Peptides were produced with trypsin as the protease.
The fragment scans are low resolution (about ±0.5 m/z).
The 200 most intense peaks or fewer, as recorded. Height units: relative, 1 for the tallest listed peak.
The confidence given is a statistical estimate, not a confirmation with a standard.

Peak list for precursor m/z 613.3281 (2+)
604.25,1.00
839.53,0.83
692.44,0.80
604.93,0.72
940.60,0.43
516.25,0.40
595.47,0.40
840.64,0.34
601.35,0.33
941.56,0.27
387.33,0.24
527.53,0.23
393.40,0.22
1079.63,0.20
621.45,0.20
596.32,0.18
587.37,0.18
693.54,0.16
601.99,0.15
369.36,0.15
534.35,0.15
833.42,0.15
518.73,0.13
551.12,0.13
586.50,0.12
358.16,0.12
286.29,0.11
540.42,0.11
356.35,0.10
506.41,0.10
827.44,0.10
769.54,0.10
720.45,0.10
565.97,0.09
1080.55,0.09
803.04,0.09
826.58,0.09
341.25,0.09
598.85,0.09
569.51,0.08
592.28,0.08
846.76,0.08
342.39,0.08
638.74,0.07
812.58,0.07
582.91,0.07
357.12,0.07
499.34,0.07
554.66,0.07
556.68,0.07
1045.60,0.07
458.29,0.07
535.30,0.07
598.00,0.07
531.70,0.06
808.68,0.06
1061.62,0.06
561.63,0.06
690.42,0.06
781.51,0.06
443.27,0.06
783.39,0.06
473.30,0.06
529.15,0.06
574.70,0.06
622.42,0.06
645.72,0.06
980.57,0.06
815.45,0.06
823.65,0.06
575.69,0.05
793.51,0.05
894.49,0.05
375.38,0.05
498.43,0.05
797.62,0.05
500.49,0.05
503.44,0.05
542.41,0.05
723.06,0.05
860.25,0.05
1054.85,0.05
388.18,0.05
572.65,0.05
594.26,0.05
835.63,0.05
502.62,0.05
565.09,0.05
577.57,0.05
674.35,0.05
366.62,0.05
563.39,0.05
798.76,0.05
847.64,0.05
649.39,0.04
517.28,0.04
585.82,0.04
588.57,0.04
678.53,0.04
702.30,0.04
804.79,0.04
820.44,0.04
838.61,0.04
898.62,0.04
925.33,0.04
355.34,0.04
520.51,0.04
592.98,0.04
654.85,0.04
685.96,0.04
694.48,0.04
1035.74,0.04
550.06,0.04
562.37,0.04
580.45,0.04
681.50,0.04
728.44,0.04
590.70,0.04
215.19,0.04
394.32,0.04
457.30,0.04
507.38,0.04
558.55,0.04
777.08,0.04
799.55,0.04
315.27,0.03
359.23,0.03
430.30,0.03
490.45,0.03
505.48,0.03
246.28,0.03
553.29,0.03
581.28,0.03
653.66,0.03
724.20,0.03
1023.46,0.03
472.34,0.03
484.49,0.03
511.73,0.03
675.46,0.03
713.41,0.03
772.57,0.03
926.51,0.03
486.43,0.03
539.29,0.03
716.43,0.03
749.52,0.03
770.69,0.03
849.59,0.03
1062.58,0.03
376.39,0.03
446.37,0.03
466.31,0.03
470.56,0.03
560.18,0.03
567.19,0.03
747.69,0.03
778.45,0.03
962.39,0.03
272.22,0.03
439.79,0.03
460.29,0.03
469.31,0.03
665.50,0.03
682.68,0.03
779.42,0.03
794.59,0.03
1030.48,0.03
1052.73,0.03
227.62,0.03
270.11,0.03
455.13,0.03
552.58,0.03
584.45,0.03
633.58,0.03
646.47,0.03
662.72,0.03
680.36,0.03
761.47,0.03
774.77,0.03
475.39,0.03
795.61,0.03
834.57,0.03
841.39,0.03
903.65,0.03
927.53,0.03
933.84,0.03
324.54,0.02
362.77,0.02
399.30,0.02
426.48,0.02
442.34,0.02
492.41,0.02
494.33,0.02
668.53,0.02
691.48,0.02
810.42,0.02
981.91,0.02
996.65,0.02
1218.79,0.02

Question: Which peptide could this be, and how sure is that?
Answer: GDLTFADIFVK
ID confidence: 99%

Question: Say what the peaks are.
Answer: y2+ 246.28 | b3+ 286.29 | b4-H2O+ 369.36 | b4+ 387.33 | b4+ iso1 388.18 | y3+ 393.40 | y3+ iso1 394.32 | y4+ 506.41 | y4+ iso1 507.38 | b5-H2O+ 516.25 | b5-H2O+ iso1 517.28 | y9++ 527.53 | b5+ 534.35 | b5+ iso1 535.30 | b6-H2O+ 587.37 | parent-H2O++ 604.25 | y5+ 621.45 | y5+ iso1 622.42 | y6+ 692.44 | y6+ iso1 693.54 | b7+ 720.45 | b8-H2O+ 815.45 | b8+ 833.42 | b8+ iso1 834.57 | y7+ 839.53 | y7+ iso1 840.64 | y8+ 940.60 | y8+ iso1 941.56 | b9+ 980.57 | b10-H2O+ 1061.62 | b10-H2O+ iso1 1062.58 | b10+ 1079.63 | b10+ iso1 1080.55

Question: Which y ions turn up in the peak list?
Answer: y2, y3, y4, y5, y6, y7, y8 and y9.

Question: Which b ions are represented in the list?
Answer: b3, b4, b5, b7, b8, b9 and b10.